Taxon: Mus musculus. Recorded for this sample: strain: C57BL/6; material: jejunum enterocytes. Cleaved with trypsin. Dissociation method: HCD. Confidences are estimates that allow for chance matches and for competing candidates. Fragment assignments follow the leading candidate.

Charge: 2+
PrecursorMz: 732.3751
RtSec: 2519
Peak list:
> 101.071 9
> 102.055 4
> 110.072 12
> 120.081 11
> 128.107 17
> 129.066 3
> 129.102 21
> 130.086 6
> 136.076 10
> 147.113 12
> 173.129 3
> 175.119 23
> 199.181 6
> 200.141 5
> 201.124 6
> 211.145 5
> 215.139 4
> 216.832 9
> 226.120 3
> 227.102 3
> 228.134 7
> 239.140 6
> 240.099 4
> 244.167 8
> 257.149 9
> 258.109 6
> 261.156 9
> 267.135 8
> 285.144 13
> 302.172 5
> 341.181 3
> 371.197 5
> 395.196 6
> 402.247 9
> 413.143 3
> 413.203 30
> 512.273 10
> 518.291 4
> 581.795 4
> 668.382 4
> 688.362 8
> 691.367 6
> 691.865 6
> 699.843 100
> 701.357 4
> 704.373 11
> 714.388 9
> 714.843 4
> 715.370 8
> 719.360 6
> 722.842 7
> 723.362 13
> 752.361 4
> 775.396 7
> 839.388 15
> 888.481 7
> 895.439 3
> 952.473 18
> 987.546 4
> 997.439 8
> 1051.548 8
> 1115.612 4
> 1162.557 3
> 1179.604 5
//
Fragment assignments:
y(1) +K 147.11
y(2) +N 261.16
y(4) +KE 518.29
y(6) +SM[Oxidation] 752.36
y(7) +S 839.39
y(8) +L 952.47
y(9) +V 1051.55
y(10) +Q 1179.60
b(2) +[Acetyl]-LE 285.14
b(3) +Q 413.20
b(4) +V 512.27
y(1)-H2O 129.10
y(1)-NH3 130.09
y(6)-CH4SO 688.36
y(7)-CH4SO 775.40
y(8)-CH4SO 888.48
y(9)-CH4SO 987.55
y(10)-CH4SO 1115.61
y(10)-NH3++ 581.80
b(2)-H2O 267.14
b(3)-H2O 395.20
a(1) 128.11
a(2) 257.15
prec-H2O++ 723.36
imm(Q) 101.07
imm(E) 102.06
First choice: [Acetyl]-LEQVLSSM[Oxidation]KENK
Chance of being right: 80%
Measured neutral mass: 1462.736 Da